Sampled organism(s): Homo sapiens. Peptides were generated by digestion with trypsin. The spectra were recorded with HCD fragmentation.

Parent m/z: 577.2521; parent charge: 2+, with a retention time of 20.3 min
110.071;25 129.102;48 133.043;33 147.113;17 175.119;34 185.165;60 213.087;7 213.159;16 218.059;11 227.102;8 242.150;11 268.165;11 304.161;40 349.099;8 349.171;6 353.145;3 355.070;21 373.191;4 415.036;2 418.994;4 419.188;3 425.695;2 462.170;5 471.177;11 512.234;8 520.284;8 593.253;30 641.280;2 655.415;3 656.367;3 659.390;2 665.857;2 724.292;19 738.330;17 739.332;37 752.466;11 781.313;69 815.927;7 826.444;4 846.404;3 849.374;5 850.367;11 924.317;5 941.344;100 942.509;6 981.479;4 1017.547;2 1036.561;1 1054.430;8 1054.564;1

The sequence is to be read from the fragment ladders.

The 2+ precursor ion, m/z 577.2521, has neutral mass 1152.490 Da.

y ladder, starting at 19.018 for water plus a proton, read from the C-terminus:
y1 175.119: +156.101 = R
y2 304.161: +129.042 = E
y3 419.188: +115.027 = D
y5 593.253: +174.065 = maybe S + S
y6 724.292: +131.039 = M
y7 781.313: +57.021 = G
y8 941.344: +160.031 = C(+57.02)
y9 1054.430: +113.086 = L/I
Spacing between the final y ion and MH+: 99.07 = V

b series, reading in from the N-terminus, initial value a proton (1.007):
b2 213.159: +212.152 = possibly L/I + V (order not shown)
b3 373.191: +160.032 = C(+57.02)

That gives VLC(cam)GM<174.065>DER; these steps do not settle the rest. Mass does not tell L from I, so L stands for either.

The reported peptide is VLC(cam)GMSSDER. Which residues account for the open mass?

174.065 = SS (calculated 174.064)
The whole peptide comes to 1152.490 Da, against 1152.490 measured.

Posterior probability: 99%
Matched peaks: y1 at 175.119, y2 at 304.161, y3 at 419.188, y5 at 593.253, y6 at 724.292, y7 at 781.313, y8 at 941.344, y8²⁺ at 471.177, y9 at 1054.430, b2 at 213.159, b3 at 373.191, y8-NH3 at 924.317, y8-H2O²⁺ at 462.170, a2 at 185.165, C(cam)G internal at 218.059, C(cam)GM internal at 349.099, Imm-C(cam) at 133.043